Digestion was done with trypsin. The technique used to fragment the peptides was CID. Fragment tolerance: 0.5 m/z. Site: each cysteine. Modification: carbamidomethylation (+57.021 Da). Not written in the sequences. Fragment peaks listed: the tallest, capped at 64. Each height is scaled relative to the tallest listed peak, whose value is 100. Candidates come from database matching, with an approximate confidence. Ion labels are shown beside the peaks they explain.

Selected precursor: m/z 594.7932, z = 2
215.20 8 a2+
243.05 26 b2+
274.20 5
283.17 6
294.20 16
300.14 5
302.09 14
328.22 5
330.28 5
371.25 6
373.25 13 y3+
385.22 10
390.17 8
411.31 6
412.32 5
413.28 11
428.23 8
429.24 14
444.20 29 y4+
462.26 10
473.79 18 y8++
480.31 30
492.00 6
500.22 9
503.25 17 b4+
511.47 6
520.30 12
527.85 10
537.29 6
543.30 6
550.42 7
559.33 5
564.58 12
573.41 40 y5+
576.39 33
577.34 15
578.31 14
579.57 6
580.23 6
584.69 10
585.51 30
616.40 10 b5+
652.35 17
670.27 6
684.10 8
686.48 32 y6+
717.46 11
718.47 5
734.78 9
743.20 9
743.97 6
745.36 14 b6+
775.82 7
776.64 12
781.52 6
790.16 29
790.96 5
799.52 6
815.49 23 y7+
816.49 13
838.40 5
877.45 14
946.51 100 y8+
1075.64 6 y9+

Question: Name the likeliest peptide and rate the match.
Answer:
- IEMEIEAPEK	0.99

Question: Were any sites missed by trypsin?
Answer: None.

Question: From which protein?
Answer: Dihydrolipoyllysine-residue acetyltransferase component of acetoin cleaving system (acoC, O31550), residues 44 to 53.

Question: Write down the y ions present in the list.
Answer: y3, y4, y5, y6, y7, y8 and y9.